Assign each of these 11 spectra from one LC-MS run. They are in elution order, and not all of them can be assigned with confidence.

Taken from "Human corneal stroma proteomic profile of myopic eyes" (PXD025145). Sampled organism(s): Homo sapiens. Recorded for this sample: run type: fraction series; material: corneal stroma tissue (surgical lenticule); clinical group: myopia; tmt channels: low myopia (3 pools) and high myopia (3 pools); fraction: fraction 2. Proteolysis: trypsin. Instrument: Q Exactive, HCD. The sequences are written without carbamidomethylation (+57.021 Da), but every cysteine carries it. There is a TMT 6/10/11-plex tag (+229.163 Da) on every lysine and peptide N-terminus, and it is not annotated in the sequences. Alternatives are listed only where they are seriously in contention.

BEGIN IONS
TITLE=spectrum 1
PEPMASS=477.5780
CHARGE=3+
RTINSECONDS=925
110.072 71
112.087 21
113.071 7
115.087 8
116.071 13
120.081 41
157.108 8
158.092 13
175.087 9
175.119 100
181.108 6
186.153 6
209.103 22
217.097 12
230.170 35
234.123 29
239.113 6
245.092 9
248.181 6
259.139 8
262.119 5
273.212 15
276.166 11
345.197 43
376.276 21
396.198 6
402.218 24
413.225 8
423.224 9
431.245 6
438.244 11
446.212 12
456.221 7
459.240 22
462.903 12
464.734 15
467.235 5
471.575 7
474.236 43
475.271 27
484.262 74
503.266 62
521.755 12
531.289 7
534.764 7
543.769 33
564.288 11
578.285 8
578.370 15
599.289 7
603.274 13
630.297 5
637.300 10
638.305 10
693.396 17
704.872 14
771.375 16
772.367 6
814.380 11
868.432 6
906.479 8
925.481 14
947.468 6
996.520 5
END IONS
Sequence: DGTPPIDAHTR with a sodium ion in place of a proton (+21.982 Da); the site is not settled, probability 0.90
Protein: Transforming growth factor-beta-induced protein ig-h3 (TGFBI, Q15582) | Position in protein: 422-432
Matched peaks: 175.119 (y1), 484.262 (y4), 110.072 (immonium H), 503.266 (b3), 345.197 (b1), 230.170 (tag ion), 543.769 (y10(2+)), 234.123 (y4-NH3(2+)), 475.271 (a3), 402.218 (b2), 209.103 (int(AH)), 112.087 (immonium R-NH3), 464.734 (y8(2+)), 158.092 (y1-NH3), 276.166 (y2), 814.380 (y7-NH3), 413.225 (y3), 578.285 (b9(2+)), 259.139 (y2-NH3), 157.108 (y1-H2O), 456.221 (y8-NH3(2+)), 534.764 (y10-H2O(2+)), 471.575 (parent-H2O(3+)), 396.198 (y3-NH3), 181.108 (int(AH-CO)), 947.468 (b7), 239.113 (int(HT)), 467.235 (y4-NH3)

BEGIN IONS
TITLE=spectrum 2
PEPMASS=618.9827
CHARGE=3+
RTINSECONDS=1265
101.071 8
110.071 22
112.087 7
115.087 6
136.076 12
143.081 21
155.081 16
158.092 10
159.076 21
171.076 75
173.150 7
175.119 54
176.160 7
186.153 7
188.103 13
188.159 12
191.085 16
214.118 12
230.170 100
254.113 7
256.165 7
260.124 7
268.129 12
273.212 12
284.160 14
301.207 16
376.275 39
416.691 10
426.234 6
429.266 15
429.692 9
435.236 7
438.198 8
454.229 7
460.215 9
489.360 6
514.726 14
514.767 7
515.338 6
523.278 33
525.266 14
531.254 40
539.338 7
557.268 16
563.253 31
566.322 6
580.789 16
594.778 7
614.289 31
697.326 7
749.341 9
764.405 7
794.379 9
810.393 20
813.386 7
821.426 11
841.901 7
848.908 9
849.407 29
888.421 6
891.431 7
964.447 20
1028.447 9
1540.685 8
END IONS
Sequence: AQHEDQVEQYK plus a sodium ion in place of a proton (+21.982 Da), site not determined, probability 0.90
Protein: Prelamin-A/C (LMNA, P02545) | Position in protein: 250-260
Matched peaks: 230.170 (tag ion), 376.275 (y1), 523.278 (y6(2+)), 110.071 (immonium H), 810.393 (b5), 301.207 (b1), 580.789 (y7(2+)), 429.266 (b2), 273.212 (a1), 136.076 (immonium Y), 101.071 (immonium Q), 514.767 (y6-NH3(2+)), 594.778 (b8(2+)), 539.338 (y2), 566.322 (b3)

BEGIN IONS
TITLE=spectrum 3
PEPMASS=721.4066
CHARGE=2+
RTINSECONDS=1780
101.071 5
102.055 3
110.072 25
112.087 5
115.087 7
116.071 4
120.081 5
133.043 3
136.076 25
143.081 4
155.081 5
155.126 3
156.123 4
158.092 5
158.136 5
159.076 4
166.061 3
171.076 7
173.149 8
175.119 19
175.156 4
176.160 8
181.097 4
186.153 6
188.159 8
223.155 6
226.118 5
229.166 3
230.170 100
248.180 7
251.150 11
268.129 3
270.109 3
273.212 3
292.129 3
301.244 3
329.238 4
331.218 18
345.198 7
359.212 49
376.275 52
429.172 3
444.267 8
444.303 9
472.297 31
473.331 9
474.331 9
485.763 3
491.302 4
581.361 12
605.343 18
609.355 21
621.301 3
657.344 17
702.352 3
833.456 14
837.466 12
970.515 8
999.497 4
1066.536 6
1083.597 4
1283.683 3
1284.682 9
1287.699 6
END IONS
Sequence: ELHLDNN(deam)K, probability 0.99
Theoretical neutral mass: 1440.7978 Da | Bonds covered: 6 of 7
Matched peaks: 230.170 (tag ion), 376.275 (y1), 359.212 (b1), 472.297 (b2), 110.072 (immonium H), 609.355 (b3), 331.218 (a1), 605.343 (y3), 833.456 (y5), 581.361 (a3), 837.466 (b5), 251.150 (int(LH)), 444.303 (a2), 970.515 (y6), 1066.536 (b7), 223.155 (int(LH-CO)), 491.302 (y2), 1083.597 (y7), 102.055 (immonium E), 485.763 (y6(2+))

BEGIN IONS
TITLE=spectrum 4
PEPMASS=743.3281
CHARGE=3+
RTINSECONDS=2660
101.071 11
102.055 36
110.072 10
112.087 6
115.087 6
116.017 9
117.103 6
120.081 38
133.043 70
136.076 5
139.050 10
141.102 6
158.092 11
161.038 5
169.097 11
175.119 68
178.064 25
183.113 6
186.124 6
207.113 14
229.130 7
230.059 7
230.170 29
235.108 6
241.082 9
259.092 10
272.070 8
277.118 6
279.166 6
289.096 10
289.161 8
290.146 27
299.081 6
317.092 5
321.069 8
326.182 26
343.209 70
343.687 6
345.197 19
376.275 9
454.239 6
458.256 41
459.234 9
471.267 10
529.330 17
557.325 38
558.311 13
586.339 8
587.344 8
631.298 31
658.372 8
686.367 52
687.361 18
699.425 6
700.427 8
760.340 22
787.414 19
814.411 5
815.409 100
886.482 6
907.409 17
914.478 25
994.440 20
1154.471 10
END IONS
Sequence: NNVEQ(deam)VCCSFECQPAR, probability 0.98
Theoretical neutral mass: 2226.9659 Da | Bonds covered: 13 of 15 | Protein: Collagen alpha-1(VI) chain (COL6A1, P12109) | Position in protein: 241-256
Matched peaks: 815.409 (b5), 343.209 (y3), 133.043 (immonium C(cam)), 175.119 (y1), 686.367 (b4), 458.256 (b2), 557.325 (b3), 120.081 (immonium F), 102.055 (immonium E), 631.298 (y5), 230.170 (tag ion), 326.182 (y3-NH3), 914.478 (b6), 760.340 (y6), 994.440 (y8), 787.414 (a5), 529.330 (a3), 907.409 (y7), 207.113 (int(SF-CO)), 158.092 (y1-NH3), 169.097 (int(PA)), 101.071 (immonium Q), 1154.471 (y9), 471.267 (y4), 289.096 (int(CQ)), 259.092 (int(EQ(deam))), 241.082 (int(EQ(deam)-H2O)), 658.372 (a4), 321.069 (int(CC)), 229.130 (y2-NH3), 886.482 (a6), 235.108 (int(SF)), 141.102 (int(PA-CO)), 112.087 (immonium R-NH3), 277.118 (int(FE)), 454.239 (y4-NH3)

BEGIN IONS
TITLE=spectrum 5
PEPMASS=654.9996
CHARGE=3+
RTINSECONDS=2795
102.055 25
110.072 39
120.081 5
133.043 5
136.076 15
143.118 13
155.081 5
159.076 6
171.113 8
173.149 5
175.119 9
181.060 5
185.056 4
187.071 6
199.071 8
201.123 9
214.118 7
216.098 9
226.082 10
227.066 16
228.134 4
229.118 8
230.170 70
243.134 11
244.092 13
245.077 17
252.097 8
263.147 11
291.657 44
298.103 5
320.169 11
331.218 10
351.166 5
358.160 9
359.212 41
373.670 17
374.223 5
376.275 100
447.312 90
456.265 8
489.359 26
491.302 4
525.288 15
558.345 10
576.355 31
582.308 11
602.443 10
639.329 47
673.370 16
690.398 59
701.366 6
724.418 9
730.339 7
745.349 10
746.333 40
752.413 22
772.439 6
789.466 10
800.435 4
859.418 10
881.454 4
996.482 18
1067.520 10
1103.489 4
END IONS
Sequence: EP(ox)CGGLEDAVNEAK, probability 0.55
Matched peaks: 376.275 (y1), 447.312 (y2), 230.170 (tag ion), 690.398 (y4), 359.212 (b1), 746.333 (b5), 576.355 (y3), 102.055 (immonium E), 673.370 (y4-NH3), 859.418 (b6), 789.466 (y5), 331.218 (a1), 558.345 (y3-H2O), 358.160 (int(LED)), 772.439 (y5-NH3), 133.043 (immonium C(cam)), 1103.489 (b8), 228.134 (int(GGL))

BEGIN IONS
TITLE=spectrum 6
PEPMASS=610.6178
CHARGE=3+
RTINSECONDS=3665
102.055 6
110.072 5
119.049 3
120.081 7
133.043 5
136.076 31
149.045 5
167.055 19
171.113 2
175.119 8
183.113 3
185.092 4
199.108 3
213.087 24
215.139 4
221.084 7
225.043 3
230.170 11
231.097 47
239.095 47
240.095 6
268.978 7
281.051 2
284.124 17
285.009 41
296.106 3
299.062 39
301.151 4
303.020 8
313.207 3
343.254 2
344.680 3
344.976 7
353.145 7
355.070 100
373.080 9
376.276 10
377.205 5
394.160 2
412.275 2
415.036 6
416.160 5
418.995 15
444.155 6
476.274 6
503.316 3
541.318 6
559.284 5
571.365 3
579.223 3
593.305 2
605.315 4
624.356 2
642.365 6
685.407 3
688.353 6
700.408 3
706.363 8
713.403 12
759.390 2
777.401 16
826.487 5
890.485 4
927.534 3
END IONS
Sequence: M(ox)VETALTPDACYPD at M+2, probability 0.99
Theoretical neutral mass: 1826.8269 Da | Bonds covered: 8 of 13 | Protein: Immunoglobulin J chain (JCHAIN, P01591) | Position in protein: 146-159
Matched peaks: 231.097 (y2), 136.076 (immonium Y), 213.087 (y2-H2O), 284.124 (int(PDA)), 777.401 (b5), 713.403 (b5-CH4SO), 230.170 (tag ion), 706.363 (b4), 688.353 (b4-H2O), 102.055 (immonium E), 444.155 (int(PDAC)), 642.365 (b4-CH4SO), 541.318 (b3-CH4SO), 476.274 (b2), 377.205 (b1), 133.043 (immonium C(cam)), 826.487 (b6-CH4SO), 890.485 (b6), 605.315 (b3), 927.534 (b7-CH4SO), 759.390 (b5-H2O), 412.275 (b2-CH4SO), 394.160 (y3)

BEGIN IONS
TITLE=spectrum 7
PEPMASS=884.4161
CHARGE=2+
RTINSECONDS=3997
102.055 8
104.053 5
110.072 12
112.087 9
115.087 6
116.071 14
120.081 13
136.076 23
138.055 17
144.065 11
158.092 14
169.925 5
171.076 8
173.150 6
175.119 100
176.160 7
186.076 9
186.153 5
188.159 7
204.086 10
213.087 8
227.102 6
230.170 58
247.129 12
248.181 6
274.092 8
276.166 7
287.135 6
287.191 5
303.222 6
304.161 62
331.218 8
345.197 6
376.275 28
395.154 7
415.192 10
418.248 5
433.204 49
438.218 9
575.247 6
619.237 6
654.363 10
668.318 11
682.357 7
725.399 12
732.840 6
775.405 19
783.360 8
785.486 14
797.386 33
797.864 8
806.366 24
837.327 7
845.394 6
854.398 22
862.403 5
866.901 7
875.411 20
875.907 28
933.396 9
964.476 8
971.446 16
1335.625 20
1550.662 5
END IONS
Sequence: TSLEDFYLDEER plus a sodium ion in place of a proton (+21.982 Da), site not determined, probability 0.90
Matched peaks: 175.119 (y1), 304.161 (y2), 230.170 (tag ion), 433.204 (y3), 797.386 (b5), 875.907 (parent-NH3(2+)), 806.366 (y6-H2O), 136.076 (immonium Y), 1335.625 (b9), 875.411 (parent-H2O(2+)), 971.446 (y7), 158.092 (y1-NH3), 120.081 (immonium F), 415.192 (y3-H2O), 654.363 (a4), 112.087 (immonium R-NH3), 102.055 (immonium E), 331.218 (b1), 682.357 (b4), 287.135 (y2-NH3), 303.222 (a1), 418.248 (b2)

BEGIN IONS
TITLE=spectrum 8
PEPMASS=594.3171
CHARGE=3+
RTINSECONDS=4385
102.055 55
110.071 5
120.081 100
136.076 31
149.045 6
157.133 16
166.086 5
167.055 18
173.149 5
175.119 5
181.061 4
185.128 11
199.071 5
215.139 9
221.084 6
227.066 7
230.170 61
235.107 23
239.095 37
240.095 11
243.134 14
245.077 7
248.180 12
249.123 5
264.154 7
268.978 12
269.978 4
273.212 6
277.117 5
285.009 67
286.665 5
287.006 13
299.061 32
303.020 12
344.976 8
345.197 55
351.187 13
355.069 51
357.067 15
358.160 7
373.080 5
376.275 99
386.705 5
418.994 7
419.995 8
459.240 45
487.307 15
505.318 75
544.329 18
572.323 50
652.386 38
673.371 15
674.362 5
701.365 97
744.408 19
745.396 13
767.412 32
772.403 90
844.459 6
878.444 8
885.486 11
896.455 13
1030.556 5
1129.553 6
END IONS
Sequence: N(deam)NLEALEDFEK, probability 0.98
Theoretical neutral mass: 1779.9296 Da | Bonds covered: 10 of 10
Matched peaks: 120.081 (immonium F), 376.275 (y1), 701.365 (b4), 772.403 (b5), 505.318 (y2), 230.170 (tag ion), 102.055 (immonium E), 345.197 (b1), 572.323 (b3), 459.240 (b2), 652.386 (y3), 767.412 (y4), 744.408 (a5), 544.329 (a3), 157.133 (int(AL-CO)), 673.371 (a4), 487.307 (y2-H2O), 243.134 (int(LE)), 896.455 (y5), 185.128 (int(AL)), 885.486 (b6), 215.139 (int(LE-CO)), 878.444 (y5-H2O), 245.077 (int(ED)), 227.066 (int(ED-H2O)), 358.160 (int(LED)), 1129.553 (b8), 249.123 (int(FE-CO)), 277.117 (int(FE))

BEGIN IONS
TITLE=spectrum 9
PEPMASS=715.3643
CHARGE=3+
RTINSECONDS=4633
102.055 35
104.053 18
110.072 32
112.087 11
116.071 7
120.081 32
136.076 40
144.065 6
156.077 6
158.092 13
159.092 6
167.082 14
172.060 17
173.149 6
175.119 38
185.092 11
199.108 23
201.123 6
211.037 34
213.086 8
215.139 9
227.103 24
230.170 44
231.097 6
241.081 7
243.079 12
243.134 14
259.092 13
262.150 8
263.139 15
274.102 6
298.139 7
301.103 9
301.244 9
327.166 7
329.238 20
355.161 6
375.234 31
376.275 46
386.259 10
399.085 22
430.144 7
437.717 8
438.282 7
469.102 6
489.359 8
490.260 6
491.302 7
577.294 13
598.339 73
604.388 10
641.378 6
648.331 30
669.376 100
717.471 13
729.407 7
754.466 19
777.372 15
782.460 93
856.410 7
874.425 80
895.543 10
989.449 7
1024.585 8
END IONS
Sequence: VGPDALIEMDPEASDLSR, probability 0.99
Theoretical neutral mass: 2143.0670 Da | Bonds covered: 16 of 17 | Protein: Cartilage acidic protein 1 (CRTAC1, Q9NQ79) | Position in protein: 203-220
Matched peaks: 669.376 (b5), 782.460 (b6), 874.425 (y8), 598.339 (b4), 230.170 (tag ion), 175.119 (y1), 102.055 (immonium E), 375.234 (y3), 648.331 (y6), 227.103 (int(PE)), 199.108 (int(PE-CO)), 329.238 (b1), 754.466 (a6), 104.053 (immonium M), 777.372 (y7), 243.134 (int(IE)), 577.294 (y5), 158.092 (y1-NH3), 185.092 (int(PD-CO)), 112.087 (immonium R-NH3), 895.543 (b7), 386.259 (b2), 301.244 (a1), 215.139 (int(IE-CO)), 1024.585 (b8), 437.717 (y8(2+)), 262.150 (y2), 213.086 (int(PD)), 298.139 (int(PEA)), 856.410 (y8-H2O), 989.449 (y9), 201.123 (int(LS)), 641.378 (a5), 274.102 (int(ASD)), 490.260 (y4)

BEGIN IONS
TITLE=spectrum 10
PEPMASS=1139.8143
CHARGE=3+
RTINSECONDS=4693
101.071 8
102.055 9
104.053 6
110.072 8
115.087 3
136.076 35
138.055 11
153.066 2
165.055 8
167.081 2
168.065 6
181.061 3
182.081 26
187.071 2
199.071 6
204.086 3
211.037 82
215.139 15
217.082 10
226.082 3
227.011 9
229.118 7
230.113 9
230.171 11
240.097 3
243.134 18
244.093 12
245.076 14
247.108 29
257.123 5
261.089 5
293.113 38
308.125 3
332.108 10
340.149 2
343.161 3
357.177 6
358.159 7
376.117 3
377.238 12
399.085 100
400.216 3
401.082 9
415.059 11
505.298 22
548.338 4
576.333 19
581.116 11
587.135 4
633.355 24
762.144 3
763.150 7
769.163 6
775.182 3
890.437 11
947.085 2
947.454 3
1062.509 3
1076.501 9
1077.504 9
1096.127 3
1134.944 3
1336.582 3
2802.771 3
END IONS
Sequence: FQAGPCGEMEDTTQQSSGYSEDLN(deam)EIEY at M+2, probability 0.60; or FQAGPCGEMEDTTQ(deam)QSSGYSEDLNEIEY at M+2, probability 0.15; or FQAGPCGEMEDTTQQ(deam)SSGYSEDLNEIEY at M+2, probability 0.15
Protein: MAM domain-containing protein 2 (MAMDC2, Q7Z304) | Position in protein: 659-686
Matched peaks for the leading candidate: 293.113 (y2-H2O), 136.076 (immonium Y), 182.081 (y1), 633.355 (b4), 505.298 (b2), 576.333 (b3), 377.238 (b1), 890.437 (b6), 230.171 (tag ion), 332.108 (int(SED)), 102.055 (immonium E), 1077.504 (b8 isotope), 1076.501 (b8), 101.071 (immonium Q), 358.159 (int(EDL)), 104.053 (immonium M), 257.123 (int(QAG)), 548.338 (a3), 376.117 (int(MED)), 947.454 (b7), 1336.582 (b10), 308.125 (int(SGY)), 340.149 (int(EDL-H2O))

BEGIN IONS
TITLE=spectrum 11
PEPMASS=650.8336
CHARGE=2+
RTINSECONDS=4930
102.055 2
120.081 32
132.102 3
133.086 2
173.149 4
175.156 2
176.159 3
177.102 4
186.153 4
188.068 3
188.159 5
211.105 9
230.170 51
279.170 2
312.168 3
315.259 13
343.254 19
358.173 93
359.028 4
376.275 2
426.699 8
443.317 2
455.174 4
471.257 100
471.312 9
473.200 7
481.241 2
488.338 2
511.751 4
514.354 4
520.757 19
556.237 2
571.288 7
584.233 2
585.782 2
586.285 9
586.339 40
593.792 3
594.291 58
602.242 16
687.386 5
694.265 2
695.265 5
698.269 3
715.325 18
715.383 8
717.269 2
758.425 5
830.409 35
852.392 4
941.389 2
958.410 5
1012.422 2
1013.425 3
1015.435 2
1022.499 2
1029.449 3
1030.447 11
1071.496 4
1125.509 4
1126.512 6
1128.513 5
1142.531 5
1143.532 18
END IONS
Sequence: no reliable match